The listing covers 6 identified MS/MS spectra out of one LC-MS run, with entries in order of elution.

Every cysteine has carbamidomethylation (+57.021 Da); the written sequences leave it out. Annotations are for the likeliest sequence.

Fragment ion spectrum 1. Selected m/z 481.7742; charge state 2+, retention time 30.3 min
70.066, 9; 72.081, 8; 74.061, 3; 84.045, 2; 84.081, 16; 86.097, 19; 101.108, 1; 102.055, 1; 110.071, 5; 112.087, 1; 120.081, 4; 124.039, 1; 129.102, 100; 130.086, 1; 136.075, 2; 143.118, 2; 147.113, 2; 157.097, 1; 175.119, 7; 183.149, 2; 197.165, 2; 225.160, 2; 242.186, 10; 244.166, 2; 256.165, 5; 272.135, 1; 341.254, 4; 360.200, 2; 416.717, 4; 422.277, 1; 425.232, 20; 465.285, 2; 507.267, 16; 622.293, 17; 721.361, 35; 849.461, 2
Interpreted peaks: immonium V (72.081), immonium K-NH3 (84.081), immonium L/I (86.097), immonium K (101.108), immonium R-NH3 (112.087), immonium F (120.081), y1 (175.119), b2-NH3 (225.160), b2 (242.186), y2-NH3 (272.135), b3 (341.254), y3 (360.200), y7-NH3++ (416.717), y7++ (425.232), y4 (507.267), y5 (622.293), y6 (721.361), y7 (849.461)
Assignment: IKVDFANR
Match confidence: 0.99

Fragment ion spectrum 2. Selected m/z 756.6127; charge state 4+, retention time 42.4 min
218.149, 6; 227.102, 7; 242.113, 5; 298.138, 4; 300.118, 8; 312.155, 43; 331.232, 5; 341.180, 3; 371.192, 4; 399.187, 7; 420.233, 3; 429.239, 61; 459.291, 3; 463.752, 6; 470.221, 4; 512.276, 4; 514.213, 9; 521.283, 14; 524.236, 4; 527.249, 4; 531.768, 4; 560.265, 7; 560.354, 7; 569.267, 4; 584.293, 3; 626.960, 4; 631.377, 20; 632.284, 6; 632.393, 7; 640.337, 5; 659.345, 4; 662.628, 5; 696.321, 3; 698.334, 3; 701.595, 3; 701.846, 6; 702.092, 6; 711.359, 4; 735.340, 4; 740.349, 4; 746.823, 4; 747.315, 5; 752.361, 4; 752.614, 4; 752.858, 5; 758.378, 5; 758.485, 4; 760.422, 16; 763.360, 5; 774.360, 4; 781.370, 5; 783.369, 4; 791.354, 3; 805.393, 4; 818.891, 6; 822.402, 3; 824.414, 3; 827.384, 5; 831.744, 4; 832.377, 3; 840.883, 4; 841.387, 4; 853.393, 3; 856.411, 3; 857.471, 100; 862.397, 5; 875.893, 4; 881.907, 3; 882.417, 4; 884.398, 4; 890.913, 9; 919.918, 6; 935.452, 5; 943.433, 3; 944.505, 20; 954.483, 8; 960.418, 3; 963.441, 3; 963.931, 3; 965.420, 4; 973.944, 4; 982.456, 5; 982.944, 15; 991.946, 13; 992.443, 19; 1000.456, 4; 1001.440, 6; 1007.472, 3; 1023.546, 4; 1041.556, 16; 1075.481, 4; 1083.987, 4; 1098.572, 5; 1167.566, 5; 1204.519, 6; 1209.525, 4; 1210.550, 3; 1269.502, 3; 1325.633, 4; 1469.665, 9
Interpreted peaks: y2 (218.149), internal EP (227.102), internal SGP (242.113), internal PEA (298.138), b3 (300.118), internal DPV (312.155), y3 (331.232), internal PDK (341.180), a4 (371.192), b4 (399.187), y8-H2O++ (420.233), y8++ (429.239), y4 (459.291), y9-H2O++ (463.752), internal PDKE (470.221), y10-H2O++ (512.276), b5 (514.213), y10++ (521.283), internal PVDPD (524.236), internal PEATQ (527.249), y6 (631.377), internal PDKEPE (696.321), internal PEKEDV (698.334), p-NH3++++ (752.361), p-NH3++++ 13C (752.614), p-NH3++++ 13C2 (752.858), y7 (760.422), b14++ (791.354), b15-NH3++ (832.377), b15++ (840.883), b15++ 13C (841.387), y8 (857.471), b16-NH3++ (875.893), b16++ (884.398), b17++ (919.918), y9 (944.505), b18++ (963.441), b9-H2O (965.420), b19-H2O++ (982.944), b19++ (991.946), b19++ 13C (992.443), y10-H2O (1023.546), y10 (1041.556), b21-NH3++ (1075.481), b21++ (1083.987), y11 (1098.572), b11 (1209.525)
Assignment: SDPVDPDKEPEKEDVSASGPSPEATQLAK
Match confidence: 0.99

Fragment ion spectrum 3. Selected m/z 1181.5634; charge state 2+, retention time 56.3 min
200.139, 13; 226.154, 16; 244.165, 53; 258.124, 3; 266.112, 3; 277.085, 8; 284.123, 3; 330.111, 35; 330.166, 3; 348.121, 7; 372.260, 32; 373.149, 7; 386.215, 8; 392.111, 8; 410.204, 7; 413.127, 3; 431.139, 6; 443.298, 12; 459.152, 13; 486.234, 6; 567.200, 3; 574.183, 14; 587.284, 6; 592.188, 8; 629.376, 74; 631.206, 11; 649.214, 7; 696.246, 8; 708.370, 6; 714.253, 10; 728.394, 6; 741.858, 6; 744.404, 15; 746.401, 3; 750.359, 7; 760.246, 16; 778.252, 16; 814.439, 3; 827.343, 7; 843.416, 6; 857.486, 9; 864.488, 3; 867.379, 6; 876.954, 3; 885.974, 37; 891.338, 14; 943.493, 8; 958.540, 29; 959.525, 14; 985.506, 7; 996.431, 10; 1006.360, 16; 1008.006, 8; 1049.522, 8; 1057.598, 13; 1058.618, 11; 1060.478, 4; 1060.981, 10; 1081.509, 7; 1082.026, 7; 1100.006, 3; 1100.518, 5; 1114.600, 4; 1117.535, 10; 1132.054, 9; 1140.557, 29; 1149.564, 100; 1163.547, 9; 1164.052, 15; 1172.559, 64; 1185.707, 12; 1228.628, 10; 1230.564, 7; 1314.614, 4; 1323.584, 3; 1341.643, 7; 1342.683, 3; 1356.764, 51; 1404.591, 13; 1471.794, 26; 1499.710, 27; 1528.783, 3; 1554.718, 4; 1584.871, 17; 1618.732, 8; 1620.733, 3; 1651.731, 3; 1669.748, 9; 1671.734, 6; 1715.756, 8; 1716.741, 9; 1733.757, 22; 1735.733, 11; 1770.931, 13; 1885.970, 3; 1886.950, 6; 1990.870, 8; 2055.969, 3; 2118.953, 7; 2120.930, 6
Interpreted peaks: internal AK (200.139), y2-H2O (226.154), y2 (244.165), internal WA (258.124), internal M[+15.9949]E (277.085), b3-CH4SO (284.123), b3-H2O (330.111), internal TLD (330.166), b3 (348.121), y3 (372.260), internal DWA (373.149), internal WAK (386.215), internal M[+15.9949]ED (392.111), internal EDGE (431.139), y4 (443.298), b4-H2O (459.152), internal LDWA (486.234), b5-H2O (574.183), b5 (592.188), y5 (629.376), b6-H2O (631.206), b6 (649.214), b7-CH4SO (714.253), y6 (744.404), b7-H2O (760.246), b7 (778.252), b8-CH4SO (827.343), y7 (857.486), b16++ (867.379), y16-H2O++ (876.954), y16++ (885.974), b8 (891.338), y17++ (943.493), y8 (958.540), b9 (1006.360), y18++ (1008.006), y19-CH4SO++ (1049.522), y9 (1057.598), y19++ (1081.509), b20-NH3++ (1100.006), p-CH4SO++ (1149.564), p-H2O++ (1172.559), y10 (1185.707), y12 (1356.764), b13 (1404.591), y13 (1471.794), b15-CH4SO (1554.718), y14 (1584.871), b15 (1618.732), b16-CH4SO (1669.748), b16-H2O (1715.756), b16-NH3 (1716.741), b16 (1733.757), y16 (1770.931), y17 (1885.970), b18 (1990.870), b19 (2118.953)
Assignment: EAM[+15.9949]EDGEIDGNKVTLDWAKPK
Match confidence: 0.99

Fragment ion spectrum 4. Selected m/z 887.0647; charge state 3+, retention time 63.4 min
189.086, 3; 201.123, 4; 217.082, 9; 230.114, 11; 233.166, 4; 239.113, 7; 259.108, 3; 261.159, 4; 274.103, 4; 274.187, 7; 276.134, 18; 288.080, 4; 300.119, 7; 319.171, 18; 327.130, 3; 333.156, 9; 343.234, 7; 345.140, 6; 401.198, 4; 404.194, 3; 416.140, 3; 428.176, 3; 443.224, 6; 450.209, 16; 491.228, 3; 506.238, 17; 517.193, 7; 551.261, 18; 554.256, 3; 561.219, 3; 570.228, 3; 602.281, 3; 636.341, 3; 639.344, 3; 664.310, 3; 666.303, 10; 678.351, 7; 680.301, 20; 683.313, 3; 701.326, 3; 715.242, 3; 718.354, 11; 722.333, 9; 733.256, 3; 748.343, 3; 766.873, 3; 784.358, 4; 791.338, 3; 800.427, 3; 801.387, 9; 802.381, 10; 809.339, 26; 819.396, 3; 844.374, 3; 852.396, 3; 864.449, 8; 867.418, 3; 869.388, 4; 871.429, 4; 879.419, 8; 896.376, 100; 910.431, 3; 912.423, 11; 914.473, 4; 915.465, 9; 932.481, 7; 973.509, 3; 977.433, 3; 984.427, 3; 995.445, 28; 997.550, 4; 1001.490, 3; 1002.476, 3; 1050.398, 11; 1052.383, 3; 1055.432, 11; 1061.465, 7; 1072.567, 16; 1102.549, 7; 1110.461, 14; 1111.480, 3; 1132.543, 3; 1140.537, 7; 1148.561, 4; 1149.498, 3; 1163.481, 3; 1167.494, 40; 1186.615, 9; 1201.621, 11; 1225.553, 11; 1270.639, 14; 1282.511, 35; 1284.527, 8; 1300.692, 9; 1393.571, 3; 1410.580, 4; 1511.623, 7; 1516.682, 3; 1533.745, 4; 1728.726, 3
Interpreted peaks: internal SE-CO (189.086), internal LS (201.123), internal SE (217.082), internal TQ (230.114), b2-NH3 (259.108), b2 (276.134), internal N[+0.9840]GD (288.080), y3 (319.171), internal TQN[+0.9840]-H2O (327.130), b3 (333.156), internal TQN[+0.9840] (345.140), b4 (404.194), internal QN[+0.9840]GD (416.140), y4 (450.209), b5 (491.228), y5 (551.261), y6 (680.301), b7-NH3 (701.326), b7 (718.354), y7-H2O (791.338), b8-H2O (801.387), b8-NH3 (802.381), y7 (809.339), b8 (819.396), y8 (896.376), b9-H2O (914.473), b9-NH3 (915.465), b9 (932.481), y9-H2O (977.433), y9 (995.445), b10-H2O (1001.490), b10-NH3 (1002.476), y10 (1110.461), b11 (1148.561), y11-H2O (1149.498), y11 (1167.494), y12 (1282.511), y13-NH3 (1393.571), y13 (1410.580), y14 (1511.623)
Assignment: FQGASNLTLSETQN[+0.9840]GDVSEETMGSR
Match confidence: 0.99

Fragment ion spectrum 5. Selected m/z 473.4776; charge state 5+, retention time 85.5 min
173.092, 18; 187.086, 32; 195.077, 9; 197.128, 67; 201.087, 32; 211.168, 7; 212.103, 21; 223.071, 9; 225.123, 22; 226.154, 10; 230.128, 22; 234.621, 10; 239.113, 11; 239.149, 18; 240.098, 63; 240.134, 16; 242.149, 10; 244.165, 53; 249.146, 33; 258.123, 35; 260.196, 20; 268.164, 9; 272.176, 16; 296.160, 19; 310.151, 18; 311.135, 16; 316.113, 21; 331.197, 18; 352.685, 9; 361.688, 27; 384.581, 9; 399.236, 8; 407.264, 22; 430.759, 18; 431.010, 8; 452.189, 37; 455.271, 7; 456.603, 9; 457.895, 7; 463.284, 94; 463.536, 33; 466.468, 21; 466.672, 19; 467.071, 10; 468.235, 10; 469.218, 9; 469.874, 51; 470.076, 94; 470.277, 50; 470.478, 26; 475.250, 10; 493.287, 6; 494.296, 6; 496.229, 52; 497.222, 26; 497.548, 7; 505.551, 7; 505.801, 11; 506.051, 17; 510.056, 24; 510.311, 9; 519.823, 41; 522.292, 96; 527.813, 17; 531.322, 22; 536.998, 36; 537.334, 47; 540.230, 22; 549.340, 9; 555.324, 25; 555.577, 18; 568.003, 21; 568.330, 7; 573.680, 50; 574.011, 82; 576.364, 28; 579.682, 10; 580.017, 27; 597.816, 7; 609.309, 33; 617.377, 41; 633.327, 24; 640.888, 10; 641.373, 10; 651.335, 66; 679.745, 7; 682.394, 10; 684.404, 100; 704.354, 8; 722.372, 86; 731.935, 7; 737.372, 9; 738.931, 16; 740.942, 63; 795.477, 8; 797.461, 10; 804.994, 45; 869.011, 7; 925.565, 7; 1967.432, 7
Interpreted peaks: y2-H2O (226.154), b2-H2O (239.113), b2-NH3 (240.098), y2 (244.165), b3-H2O (310.151), b3-NH3 (311.135), y3 (331.197), y10+++ (384.581), y7++ (399.236), y12+++ (456.603), y8++ (463.284), p-H2O^5 (469.874), p-NH3^5 (470.076), p-NH3^5 13C (470.277), p-NH3^5 13C2 (470.478), y13+++ (494.296), b4-H2O (496.229), y9++ (519.823), y14+++ (536.998), y14+++ 13C (537.334), y10++ (576.364), y15+++ (579.682), b10-H2O++ (597.816), b5-H2O (609.309), y16+++ (617.377), y11++ (640.888), y12++ (684.404), y13-H2O++ (731.935), b6-H2O (737.372), y13++ (740.942), y7 (797.461), y14++ (804.994), y15++ (869.011), y8 (925.565)
Assignment: QQAWIQKISELIKRPNVSPK
Match confidence: 0.99

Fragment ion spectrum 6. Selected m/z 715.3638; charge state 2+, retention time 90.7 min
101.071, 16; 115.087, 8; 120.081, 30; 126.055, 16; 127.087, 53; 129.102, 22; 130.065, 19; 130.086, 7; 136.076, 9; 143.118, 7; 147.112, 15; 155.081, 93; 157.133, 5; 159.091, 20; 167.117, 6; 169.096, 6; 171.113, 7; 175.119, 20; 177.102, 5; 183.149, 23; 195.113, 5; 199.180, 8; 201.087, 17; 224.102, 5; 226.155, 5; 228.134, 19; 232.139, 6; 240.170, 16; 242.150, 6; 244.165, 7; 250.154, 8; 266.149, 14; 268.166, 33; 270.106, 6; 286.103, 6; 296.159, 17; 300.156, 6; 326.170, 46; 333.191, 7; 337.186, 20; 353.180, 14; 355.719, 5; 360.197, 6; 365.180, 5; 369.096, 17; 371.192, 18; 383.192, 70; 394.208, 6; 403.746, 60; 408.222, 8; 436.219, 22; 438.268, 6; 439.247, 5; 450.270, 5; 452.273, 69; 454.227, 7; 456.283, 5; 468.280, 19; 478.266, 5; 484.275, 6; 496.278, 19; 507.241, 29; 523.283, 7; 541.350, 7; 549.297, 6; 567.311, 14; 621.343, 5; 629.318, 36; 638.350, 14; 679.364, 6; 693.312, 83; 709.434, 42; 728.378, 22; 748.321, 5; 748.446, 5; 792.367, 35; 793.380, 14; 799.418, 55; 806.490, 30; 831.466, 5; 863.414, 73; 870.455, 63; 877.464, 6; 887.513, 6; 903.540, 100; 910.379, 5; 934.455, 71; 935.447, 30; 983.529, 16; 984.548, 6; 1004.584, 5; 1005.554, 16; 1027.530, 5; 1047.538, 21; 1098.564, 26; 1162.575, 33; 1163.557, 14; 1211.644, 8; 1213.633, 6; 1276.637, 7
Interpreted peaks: immonium Q (101.071), a2 (127.087), b2 (155.081), immonium W (159.091), y1 (175.119), y2 (232.139), a3 (240.170), internal AAV (242.150), b3-H2O (250.154), b3 (268.166), internal DLA (300.156), internal PLD (326.170), y3 (360.197), b4-H2O (365.180), internal DLAA (371.192), b4 (383.192), a5 (468.280), b5-H2O (478.266), b5 (496.278), y4 (507.241), b6-H2O (549.297), b6 (567.311), y11-H2O++ (629.318), b7 (638.350), y5 (693.312), y6-CH4SO (728.378), y6 (792.367), y7-CH4SO (799.418), y7 (863.414), y8-CH4SO (870.455), y8 (934.455), y9 (1047.538), y10-CH4SO (1098.564), y10 (1162.575), y11-CH4SO (1211.644)
Assignment: GPLDLAAVWM[+15.9949]QGR
Match confidence: 0.99

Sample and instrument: Sample organism: Homo sapiens. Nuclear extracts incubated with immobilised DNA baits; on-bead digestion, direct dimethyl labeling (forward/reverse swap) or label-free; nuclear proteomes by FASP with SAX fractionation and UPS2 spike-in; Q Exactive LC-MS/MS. Conditions of this sample: method: label-free. The enzyme used for digestion was trypsin. Fragmentation was done with HCD.